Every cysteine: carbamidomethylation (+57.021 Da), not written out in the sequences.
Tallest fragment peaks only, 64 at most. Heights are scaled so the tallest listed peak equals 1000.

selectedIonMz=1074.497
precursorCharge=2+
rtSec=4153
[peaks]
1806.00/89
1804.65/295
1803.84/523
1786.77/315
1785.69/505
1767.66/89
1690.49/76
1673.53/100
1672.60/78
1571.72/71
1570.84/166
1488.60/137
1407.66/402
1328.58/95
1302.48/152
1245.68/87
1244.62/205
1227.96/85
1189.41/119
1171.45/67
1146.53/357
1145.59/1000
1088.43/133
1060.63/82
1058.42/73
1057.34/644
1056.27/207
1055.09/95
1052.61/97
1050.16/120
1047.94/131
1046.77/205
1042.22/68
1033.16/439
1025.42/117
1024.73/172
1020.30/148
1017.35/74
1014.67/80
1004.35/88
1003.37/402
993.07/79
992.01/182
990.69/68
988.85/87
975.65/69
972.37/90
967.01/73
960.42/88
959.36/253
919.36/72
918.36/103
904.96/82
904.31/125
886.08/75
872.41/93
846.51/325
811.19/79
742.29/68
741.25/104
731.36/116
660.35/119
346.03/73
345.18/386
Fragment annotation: [(345.18, "y3"), (660.35, "y6"), (731.36, "y7"), (741.25, "b6"), (846.51, "y8"), (904.31, "b7"), (1003.37, "b8"), (1004.35, "b8+i"), (1088.43, "y10"), (1145.59, "y11"), (1146.53, "y11+i"), (1171.45, "b10-H2O"), (1189.41, "b10"), (1244.62, "y12"), (1245.68, "y12+i"), (1302.48, "b11"), (1407.66, "y13"), (1488.60, "b13"), (1570.84, "y14"), (1672.60, "b15-H2O"), (1673.53, "b15-H2O+i"), (1785.69, "b16-H2O"), (1786.77, "b16-H2O+i"), (1803.84, "b16"), (1804.65, "b16+i")]
Sequence: AMMDEYYVGEIDATTIPTK
Estimated confidence: 0.99
Molecular formula: C94H146N20O33S2 | Monoisotopic mass: 2146.9803 Da | Matched intensity: 56% | Bond coverage: 10 of 18 | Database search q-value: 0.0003 | Neutral mass: 2146.979 Da

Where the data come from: Digest: trypsin. Fragmented by CID. MS2 resolution: low (0.5 m/z tolerance).